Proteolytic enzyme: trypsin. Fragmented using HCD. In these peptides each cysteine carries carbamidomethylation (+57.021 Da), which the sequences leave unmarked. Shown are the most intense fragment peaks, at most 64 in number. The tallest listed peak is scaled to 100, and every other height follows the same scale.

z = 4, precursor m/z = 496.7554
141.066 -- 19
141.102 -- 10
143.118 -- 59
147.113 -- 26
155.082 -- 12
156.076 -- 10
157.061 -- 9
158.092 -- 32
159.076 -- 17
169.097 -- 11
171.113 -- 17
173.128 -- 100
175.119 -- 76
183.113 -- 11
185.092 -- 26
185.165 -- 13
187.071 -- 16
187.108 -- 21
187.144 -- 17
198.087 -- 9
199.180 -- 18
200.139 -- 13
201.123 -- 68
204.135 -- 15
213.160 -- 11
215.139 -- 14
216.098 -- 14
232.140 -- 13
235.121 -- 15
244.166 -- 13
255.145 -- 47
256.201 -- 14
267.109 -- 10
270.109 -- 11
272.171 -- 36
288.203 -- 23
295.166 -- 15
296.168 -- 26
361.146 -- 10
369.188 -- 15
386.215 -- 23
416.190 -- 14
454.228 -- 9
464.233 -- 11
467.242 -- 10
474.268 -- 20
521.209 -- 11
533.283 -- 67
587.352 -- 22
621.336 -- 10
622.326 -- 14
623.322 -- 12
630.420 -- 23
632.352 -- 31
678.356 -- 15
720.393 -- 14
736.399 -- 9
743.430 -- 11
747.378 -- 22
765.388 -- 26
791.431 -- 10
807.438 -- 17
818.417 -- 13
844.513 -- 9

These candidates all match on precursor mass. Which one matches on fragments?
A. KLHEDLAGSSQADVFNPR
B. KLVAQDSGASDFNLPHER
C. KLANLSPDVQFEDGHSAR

Best fit: A
Matching the b and y ions to the spectrum gives 10 for A, 2 for B and 1 for C.

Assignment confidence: 0.90
Identified fragments: 158.092 [y1-NH3]; 175.119 [y1]; 198.087 [int. AGS-H2O]; 216.098 [int. AGS]; 255.145 [y2-NH3]; 272.171 [y2]; 369.188 [y3-NH3]; 386.215 [y3]; 467.242 [b9-H2O++]; 533.283 [y4]; 623.322 [b5]; 632.352 [y5]; 736.399 [b6]; 747.378 [y6]; 807.438 [b7]; 818.417 [y7]